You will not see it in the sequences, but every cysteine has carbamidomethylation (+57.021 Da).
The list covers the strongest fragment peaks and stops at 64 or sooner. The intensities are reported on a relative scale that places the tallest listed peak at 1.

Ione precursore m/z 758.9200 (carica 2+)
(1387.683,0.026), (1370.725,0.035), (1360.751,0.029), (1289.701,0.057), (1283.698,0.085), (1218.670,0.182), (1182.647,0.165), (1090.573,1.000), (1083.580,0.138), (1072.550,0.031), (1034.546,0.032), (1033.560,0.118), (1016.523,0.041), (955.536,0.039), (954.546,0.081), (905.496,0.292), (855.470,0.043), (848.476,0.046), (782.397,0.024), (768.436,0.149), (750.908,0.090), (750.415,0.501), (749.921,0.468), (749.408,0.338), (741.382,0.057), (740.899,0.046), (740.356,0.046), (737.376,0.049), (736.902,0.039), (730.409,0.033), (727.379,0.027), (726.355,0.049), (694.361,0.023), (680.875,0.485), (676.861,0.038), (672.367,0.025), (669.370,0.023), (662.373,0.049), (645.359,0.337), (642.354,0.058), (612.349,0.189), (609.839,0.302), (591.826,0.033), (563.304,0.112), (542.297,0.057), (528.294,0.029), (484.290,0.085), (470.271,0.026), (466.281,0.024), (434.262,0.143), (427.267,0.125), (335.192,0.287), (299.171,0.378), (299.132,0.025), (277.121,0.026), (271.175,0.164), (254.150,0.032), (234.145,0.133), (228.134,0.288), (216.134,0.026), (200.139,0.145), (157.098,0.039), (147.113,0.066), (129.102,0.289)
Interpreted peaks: 147.113 (y1 +K), 234.145 (y2 +S), 335.192 (y3 +T), 434.262 (y4 +V), 563.304 (y5 +E), 662.373 (y6 +V), 749.408 (y7 +S), 848.476 (y8 +V), 905.496 (y9 +G), 1033.560 (y10 +Q), 1090.573 (y11 +G), 1218.670 (y12 +K), 609.839 (y12++), 1289.701 (y13 +A), 645.359 (y13++), 1360.751 (y14 +A), 680.875 (y14++), 730.409 (y15++ +V), 157.098 (b2 +GV), 228.134 (b3 +A), 299.171 (b4 +A), 427.267 (b5 +K), 484.290 (b6 +G), 612.349 (b7 +Q), 669.370 (b8 +G), 768.436 (b9 +V), 855.470 (b10 +S), 954.546 (b11 +V), 1083.580 (b12 +E), 542.297 (b12++), 1182.647 (b13 +V), 591.826 (b13++), 1283.698 (b14 +T), 642.354 (b14++), 1370.725 (b15 +S), 216.134 (y2-H2O), 1016.523 (y10-NH3), 672.367 (y14-NH3++), 466.281 (b6-H2O), 676.861 (b15-H2O++), 129.102 (a2), 200.139 (a3), 271.175 (a4), 749.921 (prec-H2O++), 750.415 (prec-NH3++)
Suggested sequence: GVAAKGQGVSVEVTSK (prob. 99%)
Modified residues: none
Formula: C64H113N19O23
Monoisotopic mass: 1515.8257 Da
Precursor error: -0.1 ppm
Share of listed intensity explained: 92%
Bond coverage: 15 of 15
Neutral mass: 1515.825 Da
Order taken from the database: none

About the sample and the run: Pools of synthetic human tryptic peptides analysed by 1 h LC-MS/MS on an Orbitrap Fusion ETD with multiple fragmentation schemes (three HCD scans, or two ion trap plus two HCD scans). Experimental condition: run type: standard. Which fragmentation method? HCD. The peptides are synthetic standards.